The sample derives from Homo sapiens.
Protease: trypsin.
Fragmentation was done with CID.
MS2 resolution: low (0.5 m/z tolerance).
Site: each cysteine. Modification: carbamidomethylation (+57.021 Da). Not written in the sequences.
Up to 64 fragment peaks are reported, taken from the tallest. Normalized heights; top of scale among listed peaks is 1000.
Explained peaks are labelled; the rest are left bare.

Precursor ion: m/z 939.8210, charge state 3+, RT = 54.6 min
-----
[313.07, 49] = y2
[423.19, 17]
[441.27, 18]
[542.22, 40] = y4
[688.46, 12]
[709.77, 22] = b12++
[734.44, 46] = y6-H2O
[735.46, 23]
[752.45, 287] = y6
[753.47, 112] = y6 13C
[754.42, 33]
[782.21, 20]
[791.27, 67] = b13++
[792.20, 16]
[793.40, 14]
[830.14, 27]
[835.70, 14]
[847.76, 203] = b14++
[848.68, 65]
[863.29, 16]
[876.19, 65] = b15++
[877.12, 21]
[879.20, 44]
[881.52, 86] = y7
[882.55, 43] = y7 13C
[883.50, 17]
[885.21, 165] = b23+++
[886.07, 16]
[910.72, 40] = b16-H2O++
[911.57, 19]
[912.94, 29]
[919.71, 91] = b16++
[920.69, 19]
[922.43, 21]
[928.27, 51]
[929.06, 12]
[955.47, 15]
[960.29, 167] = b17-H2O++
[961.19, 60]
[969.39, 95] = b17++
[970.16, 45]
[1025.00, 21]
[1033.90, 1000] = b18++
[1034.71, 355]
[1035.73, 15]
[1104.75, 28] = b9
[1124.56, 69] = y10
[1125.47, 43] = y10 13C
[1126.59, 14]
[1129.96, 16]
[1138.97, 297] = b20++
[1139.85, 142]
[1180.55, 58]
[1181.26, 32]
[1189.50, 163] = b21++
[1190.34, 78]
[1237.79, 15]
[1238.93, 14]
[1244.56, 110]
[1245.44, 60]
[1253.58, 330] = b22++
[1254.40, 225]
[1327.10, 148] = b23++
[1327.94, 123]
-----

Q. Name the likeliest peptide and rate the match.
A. TQLEHILLRPDTYIGSVEPLTQFM(+15.99)
How sure: 99%
Alternatives: none found